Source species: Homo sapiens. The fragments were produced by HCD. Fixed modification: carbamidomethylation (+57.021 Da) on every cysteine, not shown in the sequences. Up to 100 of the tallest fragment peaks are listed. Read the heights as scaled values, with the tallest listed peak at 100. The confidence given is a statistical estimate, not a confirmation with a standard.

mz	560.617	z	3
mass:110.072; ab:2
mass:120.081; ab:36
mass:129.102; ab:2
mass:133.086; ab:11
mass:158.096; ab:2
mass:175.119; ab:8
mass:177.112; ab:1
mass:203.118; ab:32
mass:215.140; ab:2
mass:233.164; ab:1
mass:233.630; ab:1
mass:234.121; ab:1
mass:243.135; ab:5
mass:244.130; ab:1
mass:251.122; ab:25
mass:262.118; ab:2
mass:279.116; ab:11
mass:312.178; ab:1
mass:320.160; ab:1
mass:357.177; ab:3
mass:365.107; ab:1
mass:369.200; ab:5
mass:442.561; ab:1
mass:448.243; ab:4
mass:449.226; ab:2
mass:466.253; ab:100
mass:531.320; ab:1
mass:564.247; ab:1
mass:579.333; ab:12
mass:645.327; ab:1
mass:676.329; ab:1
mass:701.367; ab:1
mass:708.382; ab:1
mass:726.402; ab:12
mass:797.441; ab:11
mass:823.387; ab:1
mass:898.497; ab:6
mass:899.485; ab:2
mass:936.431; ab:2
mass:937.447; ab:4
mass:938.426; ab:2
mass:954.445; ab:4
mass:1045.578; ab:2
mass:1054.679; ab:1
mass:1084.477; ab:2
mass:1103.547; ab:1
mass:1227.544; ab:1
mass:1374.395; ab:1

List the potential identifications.
FMLENFTAFIPGHR (secure, 99%)

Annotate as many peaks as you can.
m/z 175.119: y1
m/z 312.178: y2
m/z 369.200: y3
m/z 466.253: y4
m/z 233.630: y4²⁺
m/z 579.333: y5
m/z 726.402: y6
m/z 797.441: y7
m/z 898.497: y8
m/z 701.367: y12²⁺
m/z 279.116: b2
m/z 954.445: b8
m/z 448.243: y4-H2O
m/z 449.226: y4-NH3
m/z 936.431: b8-H2O
m/z 1084.477: b9-NH3
m/z 251.122: a2
m/z 215.140: internal LE-CO
m/z 243.135: internal LE
m/z 262.118: internal NF
m/z 320.160: internal FTA
m/z 357.177: internal LEN
m/z 110.072: imm. H
m/z 120.081: imm. F

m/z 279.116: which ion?
The ion observed at m/z 279.116 is b2. It represents the first 2 residues (FM), charge 1+.